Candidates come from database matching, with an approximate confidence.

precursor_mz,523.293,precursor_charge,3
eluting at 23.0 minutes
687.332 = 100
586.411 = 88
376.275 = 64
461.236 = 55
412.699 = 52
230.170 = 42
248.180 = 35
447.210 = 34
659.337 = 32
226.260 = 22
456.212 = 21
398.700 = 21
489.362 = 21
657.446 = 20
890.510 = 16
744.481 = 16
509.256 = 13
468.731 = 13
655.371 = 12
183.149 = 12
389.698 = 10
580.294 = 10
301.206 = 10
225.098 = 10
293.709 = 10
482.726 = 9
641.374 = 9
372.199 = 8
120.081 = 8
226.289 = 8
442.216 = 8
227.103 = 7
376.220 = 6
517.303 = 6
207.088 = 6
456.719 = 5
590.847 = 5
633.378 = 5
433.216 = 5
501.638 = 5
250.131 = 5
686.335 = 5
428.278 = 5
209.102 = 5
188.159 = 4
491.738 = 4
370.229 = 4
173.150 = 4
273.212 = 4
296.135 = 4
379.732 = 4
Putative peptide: [TMT6plex]-AC[Carbamidomethyl]PEHSAPIK[TMT6plex], probability 0.99
Explained intensity: 69% | Backbone bonds with an ion: 8 of 9 | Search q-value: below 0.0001 | Protein's organism: Homo sapiens | Observed mass: 1566.857 Da
Matched peaks: 207.088 int. HS-H2O, 225.098 int. HS, 227.103 int. PE, 230.170 whole tag, 273.212 a1, 293.709 y3(2+), 296.135 int. HSA, 301.206 b1, 376.275 y1, 412.699 b5(2+), 447.210 b6-H2O(2+), 456.212 b6(2+), 461.236 b2, 482.726 b7-H2O(2+), 489.362 y2, 491.738 b7(2+), 586.411 y3, 657.446 y4, 659.337 a4, 687.332 b4, 744.481 y5

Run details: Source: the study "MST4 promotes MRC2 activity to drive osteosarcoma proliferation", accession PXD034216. organism=Homo sapiens. Sample details: strain: SaOS-2; material: osteosarcoma cells; tmt mix: MST4 overexpression and empty vector control, three replicates each. Digested with trypsin. MS2 spectra: HCD, acquired on Orbitrap Fusion.